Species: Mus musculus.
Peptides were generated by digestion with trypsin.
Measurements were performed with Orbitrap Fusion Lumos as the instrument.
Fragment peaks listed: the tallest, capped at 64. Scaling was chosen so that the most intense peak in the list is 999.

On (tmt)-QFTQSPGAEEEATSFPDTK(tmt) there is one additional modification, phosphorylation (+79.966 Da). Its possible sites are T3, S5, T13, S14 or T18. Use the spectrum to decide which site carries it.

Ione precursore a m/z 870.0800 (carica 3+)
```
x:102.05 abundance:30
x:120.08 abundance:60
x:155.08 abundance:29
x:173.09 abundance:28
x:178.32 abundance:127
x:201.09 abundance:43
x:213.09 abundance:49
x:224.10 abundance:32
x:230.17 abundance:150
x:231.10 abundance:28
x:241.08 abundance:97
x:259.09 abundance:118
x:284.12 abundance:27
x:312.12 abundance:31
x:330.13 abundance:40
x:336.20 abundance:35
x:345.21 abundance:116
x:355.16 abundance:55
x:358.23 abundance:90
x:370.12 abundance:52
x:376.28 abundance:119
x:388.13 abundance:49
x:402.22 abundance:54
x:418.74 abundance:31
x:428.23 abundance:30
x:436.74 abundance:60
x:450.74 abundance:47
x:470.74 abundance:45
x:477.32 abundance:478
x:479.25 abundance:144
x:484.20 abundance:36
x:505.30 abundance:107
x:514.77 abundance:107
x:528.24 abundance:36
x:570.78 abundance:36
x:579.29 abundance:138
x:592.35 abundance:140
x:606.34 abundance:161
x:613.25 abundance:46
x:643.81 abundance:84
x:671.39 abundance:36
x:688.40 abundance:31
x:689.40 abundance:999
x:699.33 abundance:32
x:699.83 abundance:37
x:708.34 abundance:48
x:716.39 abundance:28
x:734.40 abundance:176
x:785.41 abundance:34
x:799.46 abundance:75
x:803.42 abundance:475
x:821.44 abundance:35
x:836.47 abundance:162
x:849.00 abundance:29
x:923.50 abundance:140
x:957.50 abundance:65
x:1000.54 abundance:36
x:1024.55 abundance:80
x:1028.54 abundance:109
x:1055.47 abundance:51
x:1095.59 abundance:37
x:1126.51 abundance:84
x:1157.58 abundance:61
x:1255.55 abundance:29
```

The peptide is (tmt)-QFTQS(ph)PGAEEEATSFPDTK(tmt), with the modification on S5. On the basis of b3+ at 606.34 and b4+ at 734.40, the site that fits is S5, not T3. Ion(s) y7+ at 1024.55, b7+ at 1055.47 and b8+ at 1126.51: match for S5, no match for T13. The ion evidence from y6+ at 923.50, y7+ at 1024.55 and b8+ at 1126.51 matches a modified S5 and not a modification on S14.

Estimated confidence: 0.99
Marked peaks:
| m/z | ion |
|---|---|
| 689.40 | y4+ |
| 477.32 | y2+ |
| 803.42 | b5-H3PO4+ |
| 734.40 | b4+ |
| 836.47 | y5+ |
| 606.34 | b3+ |
| 230.17 | intact tag |
| 923.50 | y6+ |
| 592.35 | y3+ |
| 376.28 | y1+ |
| 259.09 | internal EE |
| 345.21 | y4++ |
| 1028.54 | b8-H3PO4+ |
| 505.30 | b2+ |
| 241.08 | internal EE-H2O |
| 358.23 | b1+ |
| 1126.51 | b8+ |
| 1024.55 | y7+ |
| 957.50 | b7-H3PO4+ |
| 1157.58 | b9-H3PO4+ |
| 120.08 | Imm-F |
| 355.16 | internal PGAE |
| 370.12 | internal EEE-H2O |
| 1055.47 | b7+ |
| 213.09 | internal PD |
| 388.13 | internal EEE |
| 613.25 | internal PGAEEE |
| 201.09 | internal AE |
| 330.13 | internal AEE |
| 1095.59 | y8+ |
| 671.39 | y4-H2O+ |
| 484.20 | internal PGAEE |
| 336.20 | y4-H2O++ |
| 418.74 | y5++ |
| 312.12 | internal AEE-H2O |
| 102.05 | Imm-E |
| 155.08 | internal PG |
| 1255.55 | b9+ |
| 173.09 | internal AT |
| 231.10 | internal EE-CO |
| 716.39 | b4-H2O+ |